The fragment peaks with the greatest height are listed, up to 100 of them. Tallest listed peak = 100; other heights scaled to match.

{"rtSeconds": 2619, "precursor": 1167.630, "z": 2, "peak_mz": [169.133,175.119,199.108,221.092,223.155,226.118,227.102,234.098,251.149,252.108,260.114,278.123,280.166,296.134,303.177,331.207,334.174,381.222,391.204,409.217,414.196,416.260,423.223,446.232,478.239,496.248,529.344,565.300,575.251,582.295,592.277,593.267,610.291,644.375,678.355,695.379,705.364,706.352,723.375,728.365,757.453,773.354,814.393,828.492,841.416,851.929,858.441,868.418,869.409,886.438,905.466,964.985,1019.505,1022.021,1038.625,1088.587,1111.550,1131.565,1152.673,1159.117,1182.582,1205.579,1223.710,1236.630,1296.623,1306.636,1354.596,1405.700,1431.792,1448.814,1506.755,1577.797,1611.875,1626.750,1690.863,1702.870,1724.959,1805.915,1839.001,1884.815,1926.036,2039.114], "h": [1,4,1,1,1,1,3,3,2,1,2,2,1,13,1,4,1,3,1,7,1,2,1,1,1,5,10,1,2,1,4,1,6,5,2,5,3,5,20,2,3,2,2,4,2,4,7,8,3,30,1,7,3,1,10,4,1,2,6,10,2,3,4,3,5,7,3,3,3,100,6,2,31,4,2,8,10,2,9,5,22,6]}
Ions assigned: 175.119 (y1), 223.155 (internal HL-CO), 226.118 (internal PQ), 251.149 (internal HL), 278.123 (b3-H2O), 296.134 (b3), 303.177 (y2), 381.222 (a4), 391.204 (b4-H2O), 409.217 (b4), 416.260 (y3), 478.239 (b5-H2O), 496.248 (b5), 529.344 (y4), 582.295 (a6), 592.277 (b6-H2O), 593.267 (b6-NH3), 610.291 (b6), 644.375 (y5), 695.379 (a7), 705.364 (b7-H2O), 706.352 (b7-NH3), 723.375 (b7), 757.453 (y6), 828.492 (y7), 858.441 (a8), 868.418 (b8-H2O), 869.409 (b8-NH3), 886.438 (b8), 1038.625 (y9), 1088.587 (y19 2+), 1111.550 (b10), 1152.673 (y10), 1159.117 (p-NH3 2+), 1182.582 (b11), 1223.710 (y11), 1296.623 (b12), 1431.792 (y13-NH3), 1448.814 (y13), 1506.755 (b14), 1577.797 (b15), 1611.875 (y14), 1724.959 (y15), 1805.915 (b17), 1839.001 (y16), 1926.036 (y17), 2039.114 (y18)
Top candidate: GTHLSNLYPQANPLAIDLLQR (99%)
Calculated mass: 2333.2492 Da | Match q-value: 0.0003 | Precursor neutral mass: 2333.245 Da

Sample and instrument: Species of origin: Arabidopsis thaliana. The digestion used trypsin.